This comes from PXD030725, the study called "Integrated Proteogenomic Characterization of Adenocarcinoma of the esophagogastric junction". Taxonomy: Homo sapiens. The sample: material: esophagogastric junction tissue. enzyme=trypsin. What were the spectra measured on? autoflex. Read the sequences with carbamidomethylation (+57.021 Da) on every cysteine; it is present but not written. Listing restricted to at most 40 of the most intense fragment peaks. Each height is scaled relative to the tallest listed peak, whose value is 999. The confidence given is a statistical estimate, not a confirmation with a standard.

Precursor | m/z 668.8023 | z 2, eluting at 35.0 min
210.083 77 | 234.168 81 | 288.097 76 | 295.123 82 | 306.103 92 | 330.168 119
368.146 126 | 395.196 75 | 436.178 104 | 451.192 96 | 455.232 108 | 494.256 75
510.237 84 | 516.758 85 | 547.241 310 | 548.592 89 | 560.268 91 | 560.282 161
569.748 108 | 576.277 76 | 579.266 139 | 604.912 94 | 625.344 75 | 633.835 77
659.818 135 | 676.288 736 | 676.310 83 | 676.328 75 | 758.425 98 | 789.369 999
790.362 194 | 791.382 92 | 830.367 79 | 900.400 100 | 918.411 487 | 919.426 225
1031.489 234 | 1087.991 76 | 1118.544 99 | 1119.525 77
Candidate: W(+31.99)SLELEDQER - fairly high, 90%
Formula: C56H85N15O23; Theoretical neutral mass: 1335.5943 Da; Explained intensity: 56%; Cleavages seen: 6 of 9; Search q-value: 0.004; Neutral mass: 1335.590 Da
Interpreted peaks:
* 547.24 = y4
* 676.29 = y5
* 789.37 = y6
* 395.20 = y6++
* 918.41 = y7
* 1031.49 = y8
* 1118.54 = y9
* 306.10 = b2
* 790.36 = b6
* 900.40 = y7-H2O
* 451.19 = y7-NH3++
* 288.10 = b2-H2O